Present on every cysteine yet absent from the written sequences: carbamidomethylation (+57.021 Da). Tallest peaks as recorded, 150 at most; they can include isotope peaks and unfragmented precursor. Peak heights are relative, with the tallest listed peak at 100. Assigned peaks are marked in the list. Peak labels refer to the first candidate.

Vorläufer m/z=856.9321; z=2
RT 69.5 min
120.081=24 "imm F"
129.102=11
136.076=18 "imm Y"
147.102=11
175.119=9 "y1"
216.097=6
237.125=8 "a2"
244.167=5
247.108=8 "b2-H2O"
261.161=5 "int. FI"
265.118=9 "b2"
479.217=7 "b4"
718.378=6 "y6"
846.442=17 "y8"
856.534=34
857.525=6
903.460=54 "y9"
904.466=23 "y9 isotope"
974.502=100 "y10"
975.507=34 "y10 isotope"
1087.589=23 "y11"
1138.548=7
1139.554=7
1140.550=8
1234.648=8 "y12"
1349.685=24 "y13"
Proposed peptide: YTVDFIAGGATQNSIR
Assignment confidence: very high, 99%
Formula: C75H117N21O25
Calculated monoisotopic mass: 1711.8529 Da
Precursor error: -1.9 ppm
Matched intensity: 80%
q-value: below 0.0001
From protein: Adenosine kinase (A0A3Q7IN91)
Residues: 63-78
Taxon: Solanum lycopersicum
Precursor neutral mass: 1711.850 Da

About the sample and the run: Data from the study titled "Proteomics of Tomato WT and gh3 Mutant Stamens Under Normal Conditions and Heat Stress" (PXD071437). Organism: Solanum lycopersicum. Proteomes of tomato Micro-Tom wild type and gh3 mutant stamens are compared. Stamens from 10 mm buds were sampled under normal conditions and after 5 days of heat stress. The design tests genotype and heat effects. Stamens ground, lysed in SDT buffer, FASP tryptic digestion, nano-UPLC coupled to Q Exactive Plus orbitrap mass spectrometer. Proteins were subjected to digestion with trypsin.